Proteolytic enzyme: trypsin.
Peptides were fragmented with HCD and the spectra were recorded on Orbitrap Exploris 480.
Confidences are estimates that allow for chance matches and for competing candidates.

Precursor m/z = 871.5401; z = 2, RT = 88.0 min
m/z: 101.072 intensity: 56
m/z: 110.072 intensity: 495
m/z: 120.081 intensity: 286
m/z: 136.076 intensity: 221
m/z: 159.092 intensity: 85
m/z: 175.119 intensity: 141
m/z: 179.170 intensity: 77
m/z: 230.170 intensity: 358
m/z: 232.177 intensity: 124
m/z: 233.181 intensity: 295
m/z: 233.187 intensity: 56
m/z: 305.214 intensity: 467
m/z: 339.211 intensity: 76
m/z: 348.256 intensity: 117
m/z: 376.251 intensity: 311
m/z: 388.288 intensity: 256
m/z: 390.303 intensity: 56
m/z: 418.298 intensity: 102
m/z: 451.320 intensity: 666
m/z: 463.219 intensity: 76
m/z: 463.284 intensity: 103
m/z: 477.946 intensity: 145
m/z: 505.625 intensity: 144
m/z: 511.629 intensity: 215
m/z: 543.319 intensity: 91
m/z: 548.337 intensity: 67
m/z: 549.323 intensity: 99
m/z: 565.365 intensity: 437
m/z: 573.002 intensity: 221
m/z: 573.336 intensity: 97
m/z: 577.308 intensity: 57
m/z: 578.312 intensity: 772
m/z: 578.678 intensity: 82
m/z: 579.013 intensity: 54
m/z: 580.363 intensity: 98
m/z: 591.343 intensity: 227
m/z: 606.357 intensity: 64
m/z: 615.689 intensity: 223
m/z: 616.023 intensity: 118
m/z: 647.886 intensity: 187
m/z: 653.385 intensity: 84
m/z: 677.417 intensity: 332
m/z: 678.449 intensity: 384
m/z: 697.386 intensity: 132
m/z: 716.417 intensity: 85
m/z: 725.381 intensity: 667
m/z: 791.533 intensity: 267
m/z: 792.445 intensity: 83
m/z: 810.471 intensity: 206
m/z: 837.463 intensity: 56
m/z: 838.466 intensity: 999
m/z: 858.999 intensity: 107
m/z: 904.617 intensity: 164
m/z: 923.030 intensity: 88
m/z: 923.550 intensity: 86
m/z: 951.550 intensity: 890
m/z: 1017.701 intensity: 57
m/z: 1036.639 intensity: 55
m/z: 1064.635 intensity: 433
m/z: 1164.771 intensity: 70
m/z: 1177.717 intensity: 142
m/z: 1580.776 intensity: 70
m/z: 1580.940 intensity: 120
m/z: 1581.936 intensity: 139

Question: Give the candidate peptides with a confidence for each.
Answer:
- [TMTpro]-ASDFLLLLNK[TMTpro] [0.99]

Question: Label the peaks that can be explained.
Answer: 120.08 [imm(F)] | 305.21 [intact tag] | 348.26 [a1] | 376.25 [b1] | 451.32 [y1] | 463.22 [int. SDFL] | 463.28 [b2] | 548.34 [y2-NH3] | 565.37 [y2] | 578.31 [b3] | 678.45 [y3] | 697.39 [a4] | 725.38 [b4] | 791.53 [y4] | 810.47 [a5] | 838.47 [b5] | 904.62 [y5] | 923.55 [a6] | 951.55 [b6] | 1017.70 [y6] | 1036.64 [a7] | 1064.64 [b7] | 1164.77 [y7] | 1177.72 [b8]